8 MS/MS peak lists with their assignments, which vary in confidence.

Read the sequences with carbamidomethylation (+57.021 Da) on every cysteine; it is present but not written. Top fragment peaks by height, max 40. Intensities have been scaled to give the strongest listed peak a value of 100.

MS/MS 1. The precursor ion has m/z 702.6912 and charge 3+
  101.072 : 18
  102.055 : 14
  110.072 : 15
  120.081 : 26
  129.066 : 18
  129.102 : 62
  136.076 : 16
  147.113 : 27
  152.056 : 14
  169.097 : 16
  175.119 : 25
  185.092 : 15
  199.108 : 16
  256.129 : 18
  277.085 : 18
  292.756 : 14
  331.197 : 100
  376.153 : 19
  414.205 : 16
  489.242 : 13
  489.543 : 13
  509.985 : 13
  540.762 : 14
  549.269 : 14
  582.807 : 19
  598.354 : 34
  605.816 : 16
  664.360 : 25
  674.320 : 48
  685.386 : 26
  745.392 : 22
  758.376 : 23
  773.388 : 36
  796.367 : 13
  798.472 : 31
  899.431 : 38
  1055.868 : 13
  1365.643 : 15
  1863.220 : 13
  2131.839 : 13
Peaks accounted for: no ion series assigned
Proposed sequence: unassigned

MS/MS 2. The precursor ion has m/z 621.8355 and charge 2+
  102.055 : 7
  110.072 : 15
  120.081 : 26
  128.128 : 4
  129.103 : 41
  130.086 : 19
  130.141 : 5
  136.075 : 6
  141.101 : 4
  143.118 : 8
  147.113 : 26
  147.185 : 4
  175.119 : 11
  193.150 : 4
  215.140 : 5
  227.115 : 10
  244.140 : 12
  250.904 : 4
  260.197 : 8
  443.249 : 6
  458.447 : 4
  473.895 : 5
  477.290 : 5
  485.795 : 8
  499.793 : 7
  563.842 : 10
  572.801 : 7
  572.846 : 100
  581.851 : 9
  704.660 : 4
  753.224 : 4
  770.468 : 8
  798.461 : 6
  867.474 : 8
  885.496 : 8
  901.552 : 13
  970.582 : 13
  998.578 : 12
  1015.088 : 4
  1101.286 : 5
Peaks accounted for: no ion series assigned
Proposed sequence: no peptide assigned

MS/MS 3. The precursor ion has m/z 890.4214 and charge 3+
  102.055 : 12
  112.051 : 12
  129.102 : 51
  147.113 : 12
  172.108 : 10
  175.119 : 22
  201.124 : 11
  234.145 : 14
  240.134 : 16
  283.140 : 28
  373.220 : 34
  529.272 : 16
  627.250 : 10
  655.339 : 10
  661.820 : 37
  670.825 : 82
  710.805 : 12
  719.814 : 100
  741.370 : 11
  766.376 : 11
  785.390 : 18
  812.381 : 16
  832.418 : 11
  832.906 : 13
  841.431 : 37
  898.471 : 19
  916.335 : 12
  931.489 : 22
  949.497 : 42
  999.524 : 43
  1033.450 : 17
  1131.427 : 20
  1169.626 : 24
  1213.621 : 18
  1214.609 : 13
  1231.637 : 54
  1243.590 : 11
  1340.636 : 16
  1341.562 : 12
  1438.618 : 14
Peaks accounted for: no ion series assigned
Proposed sequence: not identified

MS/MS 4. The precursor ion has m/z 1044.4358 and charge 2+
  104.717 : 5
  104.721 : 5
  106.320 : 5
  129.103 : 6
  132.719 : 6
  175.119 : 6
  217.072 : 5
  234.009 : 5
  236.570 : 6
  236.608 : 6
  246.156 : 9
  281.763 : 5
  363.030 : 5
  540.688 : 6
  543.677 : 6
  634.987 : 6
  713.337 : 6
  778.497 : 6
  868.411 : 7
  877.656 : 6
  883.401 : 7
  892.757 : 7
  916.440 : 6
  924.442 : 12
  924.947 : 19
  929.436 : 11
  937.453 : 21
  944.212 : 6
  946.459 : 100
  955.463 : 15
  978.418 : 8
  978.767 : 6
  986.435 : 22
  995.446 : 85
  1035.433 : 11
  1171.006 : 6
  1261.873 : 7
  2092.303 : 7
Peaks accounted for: no ion series assigned
Proposed sequence: not identified

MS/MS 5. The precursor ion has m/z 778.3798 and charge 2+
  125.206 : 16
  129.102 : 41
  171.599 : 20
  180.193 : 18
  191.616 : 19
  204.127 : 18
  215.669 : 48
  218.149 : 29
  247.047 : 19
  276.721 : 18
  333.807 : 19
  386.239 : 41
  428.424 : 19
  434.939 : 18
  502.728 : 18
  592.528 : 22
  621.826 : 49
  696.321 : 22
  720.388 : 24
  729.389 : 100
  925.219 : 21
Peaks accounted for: no ion series assigned
Proposed sequence: none found

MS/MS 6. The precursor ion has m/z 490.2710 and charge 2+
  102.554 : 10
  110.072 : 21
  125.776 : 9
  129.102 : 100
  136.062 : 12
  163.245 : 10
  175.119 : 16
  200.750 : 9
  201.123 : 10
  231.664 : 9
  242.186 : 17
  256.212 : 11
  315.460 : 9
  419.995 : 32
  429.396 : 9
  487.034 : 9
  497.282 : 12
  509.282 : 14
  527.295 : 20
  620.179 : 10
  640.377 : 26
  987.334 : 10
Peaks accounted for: no ion series assigned
Proposed sequence: no reliable match

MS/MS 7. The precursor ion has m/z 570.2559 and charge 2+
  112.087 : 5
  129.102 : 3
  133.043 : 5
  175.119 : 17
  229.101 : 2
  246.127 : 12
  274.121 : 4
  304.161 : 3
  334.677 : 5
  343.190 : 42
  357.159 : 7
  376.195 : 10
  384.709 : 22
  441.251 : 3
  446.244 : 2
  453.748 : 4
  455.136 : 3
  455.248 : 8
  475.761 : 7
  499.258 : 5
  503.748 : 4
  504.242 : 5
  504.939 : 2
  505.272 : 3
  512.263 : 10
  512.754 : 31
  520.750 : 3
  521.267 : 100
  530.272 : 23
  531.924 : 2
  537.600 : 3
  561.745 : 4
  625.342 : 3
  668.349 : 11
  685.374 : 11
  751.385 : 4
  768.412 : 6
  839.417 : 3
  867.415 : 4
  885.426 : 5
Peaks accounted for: 521.267: precursor-H3PO4^2; 343.190: y5^2; 384.709: y6-H3PO4^2; 175.119: y1; 246.127: a2; 668.349: y5-NH3; 685.374: y5; 357.159: b3-H3PO4; 768.412: y6-H3PO4; 112.087: imm. R-NH3; 133.043: a1; 334.677: y5-NH3^2; 274.121: b2; 561.745: precursor-NH3^2; 867.415: b7-H3PO4; 441.251: y7-H3PO4^2; 304.161: y2; 455.136: b3
Proposed sequence: CLT(ph)PQRER [0.99]
Theoretical neutral mass: 1138.4954 Da; Protein match: Serine/arginine repetitive matrix protein 2 (SRRM2, Q9UQ35); Residues: 1509-1516

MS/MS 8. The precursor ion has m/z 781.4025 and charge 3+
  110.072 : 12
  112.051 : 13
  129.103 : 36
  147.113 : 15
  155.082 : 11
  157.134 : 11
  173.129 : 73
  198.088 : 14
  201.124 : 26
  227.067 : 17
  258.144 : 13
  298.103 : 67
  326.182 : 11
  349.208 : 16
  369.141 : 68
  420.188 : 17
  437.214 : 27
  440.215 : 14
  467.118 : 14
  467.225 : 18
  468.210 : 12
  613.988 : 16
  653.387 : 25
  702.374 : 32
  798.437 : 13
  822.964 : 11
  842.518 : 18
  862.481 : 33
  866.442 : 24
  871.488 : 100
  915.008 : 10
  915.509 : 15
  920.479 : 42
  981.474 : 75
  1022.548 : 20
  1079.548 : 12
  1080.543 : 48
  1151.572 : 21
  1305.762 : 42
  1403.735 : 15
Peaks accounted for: no ion series assigned
Proposed sequence: none found

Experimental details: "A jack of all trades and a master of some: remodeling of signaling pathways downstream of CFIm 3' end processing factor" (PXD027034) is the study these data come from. Taxon: Homo sapiens. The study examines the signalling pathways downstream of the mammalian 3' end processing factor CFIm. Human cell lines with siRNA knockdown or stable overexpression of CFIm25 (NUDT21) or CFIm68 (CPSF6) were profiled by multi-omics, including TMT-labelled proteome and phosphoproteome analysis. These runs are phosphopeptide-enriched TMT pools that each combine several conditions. Run on Q Exactive HF.